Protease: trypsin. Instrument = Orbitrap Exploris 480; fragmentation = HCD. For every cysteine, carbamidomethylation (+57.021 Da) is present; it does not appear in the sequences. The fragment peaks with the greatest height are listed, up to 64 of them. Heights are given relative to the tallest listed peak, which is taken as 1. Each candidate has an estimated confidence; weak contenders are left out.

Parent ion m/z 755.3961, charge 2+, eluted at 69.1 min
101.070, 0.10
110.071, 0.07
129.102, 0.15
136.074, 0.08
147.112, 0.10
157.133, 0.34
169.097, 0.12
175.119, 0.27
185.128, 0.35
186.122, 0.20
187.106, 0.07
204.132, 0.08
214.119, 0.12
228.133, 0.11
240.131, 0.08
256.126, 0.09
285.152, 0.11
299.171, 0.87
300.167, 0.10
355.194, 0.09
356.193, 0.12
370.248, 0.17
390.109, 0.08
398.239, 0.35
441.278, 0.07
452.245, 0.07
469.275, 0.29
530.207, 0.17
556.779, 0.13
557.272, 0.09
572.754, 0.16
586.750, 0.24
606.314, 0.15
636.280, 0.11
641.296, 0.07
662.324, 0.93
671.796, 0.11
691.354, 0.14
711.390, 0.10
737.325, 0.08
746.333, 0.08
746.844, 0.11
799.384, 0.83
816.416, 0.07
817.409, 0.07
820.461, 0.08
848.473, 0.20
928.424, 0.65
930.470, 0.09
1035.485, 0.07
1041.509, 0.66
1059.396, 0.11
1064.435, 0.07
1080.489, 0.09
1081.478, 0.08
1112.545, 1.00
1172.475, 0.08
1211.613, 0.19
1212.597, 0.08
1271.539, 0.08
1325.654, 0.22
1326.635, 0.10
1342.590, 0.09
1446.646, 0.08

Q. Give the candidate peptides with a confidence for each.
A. {"AINVALEHPNFER": "99%"}

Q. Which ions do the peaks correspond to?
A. 175.119 y1; 662.324 y5; 799.384 y6; 928.424 y7; 1041.509 y8; 1112.545 y9; 556.779 y9++; 1211.613 y10; 606.314 y10++; 1325.654 y11; 185.128 b2; 299.171 b3; 398.239 b4; 469.275 b5; 452.245 b5-NH3; 157.133 a2; 441.278 a5; 186.122 internal NV-CO; 214.119 internal NV; 228.133 internal IN; 110.071 Imm-H

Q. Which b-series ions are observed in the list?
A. b2, b3, b4 and b5.